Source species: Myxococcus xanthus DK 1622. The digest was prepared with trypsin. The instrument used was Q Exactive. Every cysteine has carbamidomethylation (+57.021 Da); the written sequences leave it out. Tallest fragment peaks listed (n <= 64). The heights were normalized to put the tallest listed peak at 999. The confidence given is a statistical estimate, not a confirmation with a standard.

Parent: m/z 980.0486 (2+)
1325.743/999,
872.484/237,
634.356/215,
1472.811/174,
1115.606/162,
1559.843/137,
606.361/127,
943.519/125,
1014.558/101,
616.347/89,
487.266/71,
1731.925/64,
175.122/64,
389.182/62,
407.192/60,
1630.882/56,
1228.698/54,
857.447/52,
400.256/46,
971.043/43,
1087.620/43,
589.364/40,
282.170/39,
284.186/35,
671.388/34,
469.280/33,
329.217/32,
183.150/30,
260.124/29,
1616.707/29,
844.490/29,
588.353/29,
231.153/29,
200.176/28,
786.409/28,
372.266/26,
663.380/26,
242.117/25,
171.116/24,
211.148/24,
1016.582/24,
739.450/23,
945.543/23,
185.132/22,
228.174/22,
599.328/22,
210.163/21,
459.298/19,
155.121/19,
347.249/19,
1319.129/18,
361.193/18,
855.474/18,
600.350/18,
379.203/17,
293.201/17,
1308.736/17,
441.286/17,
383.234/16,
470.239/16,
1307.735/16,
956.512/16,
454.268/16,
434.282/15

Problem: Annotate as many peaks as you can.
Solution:
* 175.122 = y1 +R
* 589.364 = y5
* 872.484 = y8 +PGE
* 943.519 = y9 +A
* 1014.558 = y10 +A
* 1115.606 = y11 +T
* 1228.698 = y12 +I
* 1325.743 = y13 +P
* 663.380 = y13²⁺
* 1472.811 = y14 +F
* 1559.843 = y15 +S
* 1630.882 = y16 +A
* 1731.925 = y17 +T
* 228.174 = b2 +KV
* 329.217 = b3 +T
* 400.256 = b4 +A
* 634.356 = b6 +SF
* 844.490 = b8 +PI
* 945.543 = b9 +T
* 1016.582 = b10 +A
* 1087.620 = b11 +A
* 1307.735 = y13-H2O
* 210.163 = b2-H2O
* 211.148 = b2-NH3
* 383.234 = b4-NH3
* 469.280 = b5-H2O
* 616.347 = b6-H2O
* 200.176 = a2
* 606.361 = a6
* 971.043 = p-H2O²⁺
* 260.124 = internal TAS
* 407.192 = internal TASF
* 454.268 = internal PITAA
* 1308.736 = y13-H2O iso1

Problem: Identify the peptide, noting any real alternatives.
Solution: KVTASFPITAAPGETVTLR, probability 99%

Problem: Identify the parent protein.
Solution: Membrane protein insertase YidC (yidC, Q1CVG1), residues 315 to 333.

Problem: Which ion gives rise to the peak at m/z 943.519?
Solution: The annotation at m/z 943.519 is y9, which stands for the last 9 residues (APGETVTLR), charge 1+.